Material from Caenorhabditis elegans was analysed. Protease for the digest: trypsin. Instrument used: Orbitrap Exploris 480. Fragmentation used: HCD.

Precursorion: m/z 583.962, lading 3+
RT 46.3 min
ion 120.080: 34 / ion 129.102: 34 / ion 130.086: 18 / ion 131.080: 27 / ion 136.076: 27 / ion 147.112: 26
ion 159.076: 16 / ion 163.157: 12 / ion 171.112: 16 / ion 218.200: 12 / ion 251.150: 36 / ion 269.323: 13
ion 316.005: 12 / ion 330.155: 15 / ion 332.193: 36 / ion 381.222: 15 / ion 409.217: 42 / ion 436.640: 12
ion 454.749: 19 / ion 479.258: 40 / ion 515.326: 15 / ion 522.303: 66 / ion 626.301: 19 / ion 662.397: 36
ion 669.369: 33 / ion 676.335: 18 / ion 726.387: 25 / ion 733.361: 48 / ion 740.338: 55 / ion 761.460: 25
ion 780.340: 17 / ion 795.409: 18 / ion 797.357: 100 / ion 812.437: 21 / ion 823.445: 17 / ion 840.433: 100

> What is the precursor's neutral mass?
Multiplying (m/z − 1.00728) by 3 gives a neutral mass of 1748.864 Da.

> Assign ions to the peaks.
797.36 y7+; 840.43 b8+; 522.30 b5+; 740.34 y6+; 733.36 y7-CH4SO+; 409.22 b4+; 479.26 y4+; 332.19 y3+; 251.15 internal LH; 120.08 imm F; 129.10 y1-H2O+; 669.37 b6+; 131.08 a2+; 147.11 y1+; 726.39 b7+; 812.44 a8+; 626.30 y5+; 130.09 y1-NH3+; 676.34 y6-CH4SO+; 780.34 y7-NH3+; 171.11 internal LG; 159.08 b2+; 381.22 a4+

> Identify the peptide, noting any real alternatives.
#1 SALHIFGNLGNM(ox)FGQK (99%)

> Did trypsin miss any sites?
Zero missed sites.

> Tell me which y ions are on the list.
y1, y3, y4, y5, y6 and y7.

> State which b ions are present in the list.
b2, b4, b5, b6, b7 and b8.

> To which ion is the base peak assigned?
You are looking at y7+ at m/z 797.357, which corresponds to the last 7 residues (GNMFGQK), charge 1+.